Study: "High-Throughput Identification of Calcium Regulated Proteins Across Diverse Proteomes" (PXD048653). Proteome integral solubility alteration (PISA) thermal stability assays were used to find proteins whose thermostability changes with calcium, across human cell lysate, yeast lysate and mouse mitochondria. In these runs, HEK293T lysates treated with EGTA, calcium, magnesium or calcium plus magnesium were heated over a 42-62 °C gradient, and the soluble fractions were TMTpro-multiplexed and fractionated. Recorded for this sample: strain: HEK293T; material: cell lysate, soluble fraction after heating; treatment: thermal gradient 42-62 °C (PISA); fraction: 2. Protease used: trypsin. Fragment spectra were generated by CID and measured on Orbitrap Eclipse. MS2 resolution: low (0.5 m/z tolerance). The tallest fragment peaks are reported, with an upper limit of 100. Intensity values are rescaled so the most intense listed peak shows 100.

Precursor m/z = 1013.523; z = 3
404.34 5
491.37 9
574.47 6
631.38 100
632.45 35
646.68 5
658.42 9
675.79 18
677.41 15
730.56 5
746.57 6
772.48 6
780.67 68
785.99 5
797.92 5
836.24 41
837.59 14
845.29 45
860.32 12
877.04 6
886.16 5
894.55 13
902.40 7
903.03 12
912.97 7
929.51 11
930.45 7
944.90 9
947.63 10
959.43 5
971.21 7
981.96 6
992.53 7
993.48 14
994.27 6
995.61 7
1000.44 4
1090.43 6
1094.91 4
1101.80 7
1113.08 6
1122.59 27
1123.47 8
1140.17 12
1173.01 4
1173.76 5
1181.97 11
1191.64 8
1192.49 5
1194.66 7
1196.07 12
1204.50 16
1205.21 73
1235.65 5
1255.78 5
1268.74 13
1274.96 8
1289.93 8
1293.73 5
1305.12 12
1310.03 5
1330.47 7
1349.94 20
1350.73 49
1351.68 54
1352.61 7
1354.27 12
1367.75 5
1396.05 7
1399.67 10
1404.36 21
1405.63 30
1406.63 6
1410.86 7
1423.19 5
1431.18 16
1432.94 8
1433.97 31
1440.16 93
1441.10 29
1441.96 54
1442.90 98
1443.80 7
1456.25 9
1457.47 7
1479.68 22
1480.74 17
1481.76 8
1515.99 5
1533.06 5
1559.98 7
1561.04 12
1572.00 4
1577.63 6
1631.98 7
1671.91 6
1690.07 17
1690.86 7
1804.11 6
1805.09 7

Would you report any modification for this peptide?
Yes. What should be reported: a TMTpro tag on the N-terminus, carbamidomethylation on C4 and a TMTpro tag on K14.

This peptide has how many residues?
23 residues long.

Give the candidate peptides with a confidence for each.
{"[TMTpro]-GEWC[Carbamidomethyl]GVELDEPLGK[TMTpro]NDGAVAGTR": "high"}

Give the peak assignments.
y4 404.34
b2 491.37
y6 574.47
y7 631.38
y7 M+1 632.45
y11++ or b9++ 675.79
b3 677.41
y8 746.57
y13++ 780.67
y14-H2O++ or b12-H2O++ 836.24
y14++ or b12++ 845.29
b5 894.55
b6 993.48
y19++ 1101.80
b7 1122.59
b7 M+1 1123.47
y20++ 1181.97
b16++ 1204.50
b8 1235.65
b18++ 1268.74
y11 1349.94
b9 1350.73
b22++ 1432.94
b10 1479.68
b10 M+1 1480.74
y13 1559.98
y15 1804.11
y15 M+1 1805.09